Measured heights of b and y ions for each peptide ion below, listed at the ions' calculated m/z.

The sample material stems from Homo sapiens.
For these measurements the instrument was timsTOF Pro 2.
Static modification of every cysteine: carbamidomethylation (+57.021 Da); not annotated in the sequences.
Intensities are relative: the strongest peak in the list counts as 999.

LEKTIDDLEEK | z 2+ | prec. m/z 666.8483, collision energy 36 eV
243.134 267 b2+
276.155 378 y2+
371.229 262 b3+
405.198 427 y3+
472.277 332 b4+
518.282 389 y4+
633.309 586 y5+
700.388 122 b6+
748.336 524 y6+
815.415 157 b7+
861.420 999 y7+
928.499 146 b8+
962.468 745 y8+
1057.541 181 b9+
1090.563 265 y9+
1186.584 319 b10+
1219.605 219 y10+

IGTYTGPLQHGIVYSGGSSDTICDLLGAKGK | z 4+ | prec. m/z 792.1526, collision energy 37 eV
272.160 575 b3+
287.190 604 y6++
332.229 633 y3+
343.732 956 y7++
403.266 783 y4+
460.288 489 y5+
536.271 690 b5+
573.372 712 y6+
588.326 481 y11++
593.293 280 b6+
645.840 740 y12++
750.896 165 b14++
761.383 633 y15++
789.893 474 y16++
801.483 791 y8+
833.409 496 y17++
894.949 453 b18++
914.941 999 y18++
961.514 568 y9+
964.475 568 y19++
995.979 560 b20++
1068.547 489 b10+
1074.598 560 y10+
1118.057 65 y22++
1125.569 597 b11+
1240.574 381 b24++
1290.672 288 y12+
1377.704 323 y13+

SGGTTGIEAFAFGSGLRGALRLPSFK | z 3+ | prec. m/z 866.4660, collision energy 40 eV
303.130 446 b4+
404.178 54 b5+
461.199 488 b6+
574.283 392 b7+
701.420 636 y13++
703.326 505 b8+
729.931 446 y14++
774.363 452 b9+
803.465 387 y15++
838.983 392 y16++
869.431 613 b19++
912.518 505 y17++
921.431 291 b10+
948.036 999 y18++
992.468 238 b11+
1012.557 636 y19++
1069.099 577 y20++
1097.610 749 y21++
1139.537 380 b12+
1148.134 488 y22++

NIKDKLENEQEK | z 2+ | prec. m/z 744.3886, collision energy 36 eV
356.229 692 b3+
471.256 433 b4+
533.257 999 y4+
647.299 480 y5+
712.435 881 b6+
776.342 440 y6+
841.478 503 b7+
1017.521 574 y8+
1132.548 448 y9+
1212.622 205 b10+
1260.643 260 y10+
1341.664 440 b11+

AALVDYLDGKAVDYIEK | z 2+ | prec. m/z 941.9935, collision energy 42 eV
256.166 474 b3+
470.261 639 b5+
552.303 662 y4+
633.324 628 b6+
667.330 999 y5+
837.435 382 y7+
861.435 148 b8+
965.530 377 y8+
1022.552 497 y9+
1216.657 519 b12+
1250.663 348 y11+
1413.726 325 y12+
1494.747 400 b14+
1528.753 348 y13+

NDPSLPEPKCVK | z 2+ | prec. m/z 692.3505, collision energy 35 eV
327.130 373 b3+
406.212 579 y3+
414.162 397 b4+
527.246 579 b5+
534.307 229 y4+
631.360 294 y5+
760.402 411 y6+
857.455 999 y7+
970.539 275 y8+
1057.571 261 y9+
1154.624 201 y10+

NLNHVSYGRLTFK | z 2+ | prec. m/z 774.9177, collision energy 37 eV
479.236 529 b4+
508.313 856 y4+
578.305 789 b5+
664.414 798 y5+
721.436 705 y6+
828.400 344 b7+
884.499 562 y7+
971.531 999 y8+
1041.522 218 b9+
1070.599 428 y9+
1207.658 168 y10+
1321.701 437 y11+

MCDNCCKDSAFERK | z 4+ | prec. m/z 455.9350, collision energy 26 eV
303.214 682 y2+
426.714 999 y7++
432.257 403 y3+
579.325 980 y4+
737.394 586 y6+
852.421 788 y7+
980.516 538 y8+

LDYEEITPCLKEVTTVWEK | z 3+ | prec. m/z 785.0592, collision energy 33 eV
229.118 577 b2+
392.182 999 b3+
462.235 327 y3+
521.224 360 b4+
560.306 230 y9++
650.267 432 b5+
662.351 331 y5+
745.390 538 y12++
746.355 451 b12++
763.351 384 b6+
763.398 389 y6+
795.913 836 y13++
852.455 610 y14++
862.467 322 y7+
864.399 115 b7+
896.937 437 b15++
916.977 850 y15++
981.498 461 y16++
991.509 360 y8+
1063.030 980 y17++
1120.543 610 y18++

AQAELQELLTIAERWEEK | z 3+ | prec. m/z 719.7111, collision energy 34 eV
400.183 999 b4+
822.933 939 y13++
876.421 273 y6+
879.475 760 y14++
943.997 85 y15++
979.515 931 y16++
1387.758 393 y11+

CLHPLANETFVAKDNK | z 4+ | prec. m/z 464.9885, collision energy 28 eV
376.183 948 y3+
411.181 783 b3+
411.229 851 y7++
504.278 585 y4+
508.234 324 b4+
518.748 278 b9++
526.275 601 y9++
575.315 959 y5+
621.318 409 b5+
674.383 551 y6+
692.355 562 b6+
798.896 562 b14++
806.398 999 b7+
821.452 743 y7+
922.499 272 y8+
935.440 329 b8+
1036.488 585 b9+
1165.585 244 y10+
1236.622 312 y11+